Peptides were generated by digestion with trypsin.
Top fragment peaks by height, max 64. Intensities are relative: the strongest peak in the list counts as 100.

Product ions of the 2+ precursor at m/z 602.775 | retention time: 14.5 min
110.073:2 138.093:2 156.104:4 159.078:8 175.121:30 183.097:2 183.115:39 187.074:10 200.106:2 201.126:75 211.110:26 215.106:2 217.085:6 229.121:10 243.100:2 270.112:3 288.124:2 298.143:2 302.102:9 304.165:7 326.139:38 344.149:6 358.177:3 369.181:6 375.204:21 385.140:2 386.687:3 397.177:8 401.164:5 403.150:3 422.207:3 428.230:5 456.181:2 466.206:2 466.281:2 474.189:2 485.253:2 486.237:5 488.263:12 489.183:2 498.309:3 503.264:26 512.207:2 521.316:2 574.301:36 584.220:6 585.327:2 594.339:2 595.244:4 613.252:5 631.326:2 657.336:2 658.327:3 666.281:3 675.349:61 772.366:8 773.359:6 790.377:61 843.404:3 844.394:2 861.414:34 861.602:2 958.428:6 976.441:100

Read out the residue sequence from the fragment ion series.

At charge 2+, a precursor m/z of 602.775 gives a neutral mass of 1203.535 Da.

y series from the C-terminal end, starting value H2O + H+ (19.018):
y1 175.121: +156.103 = R
y2 304.165: +129.044 = E
y3 375.204: +71.039 = A
y4 503.264: +128.060 = Q
y5 574.301: +71.037 = A
y6 675.349: +101.048 = T
y7 790.377: +115.028 = D
y8 861.414: +71.037 = A
y9 976.441: +115.027 = D
From the end of the y ladder to the whole peptide (MH+): 228.10 = a gap that may be D + L/I, or E + V, or M + P, or N + N (this step gives no order)

b ions, from the N-terminus, starting at a proton (1.007):
b2 229.121: +228.114 = a gap that may be D + L/I, or E + V (this step gives no order)
b3 344.149: +115.028 = D

Reading, N- to C-terminus: [gap 228.114]DADTAQAER (unresolved stretches are given as masses).

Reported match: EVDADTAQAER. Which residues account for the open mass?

EV accounts for the 228.114 gap (calc. 228.111).
Total: 1203.537 Da calculated, 1203.535 Da from the precursor.

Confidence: very high, 99%
Interpreted peaks: 976.441 [y9], 201.126 [a2], 790.377 [y7], 675.349 [y6], 326.139 [b3-H2O], 574.301 [y5], 861.414 [y8], 175.121 [y1], 503.264 [y4], 211.110 [b2-H2O], 375.204 [y3], 229.121 [b2], 187.074 [int DA], 302.102 [int DAD], 772.366 [y7-H2O], 397.177 [b4-H2O], 159.078 [int DA-CO], 304.165 [y2], 958.428 [y9-H2O], 344.149 [b3], 217.085 [int DT], 773.359 [y7-NH3], 486.237 [y4-NH3], 613.252 [b6-H2O], 270.112 [int ADT-H2O], 658.327 [y6-NH3], 843.404 [y8-H2O], 403.150 [int DADT], 386.687 [y7-H2O++], 422.207 [y8-H2O++], 358.177 [y3-NH3], 512.207 [b5-H2O], 215.106 [int VD], 200.106 [int AQ], 485.253 [y4-H2O], 657.336 [y6-H2O], 288.124 [int ADT], 844.394 [y8-NH3]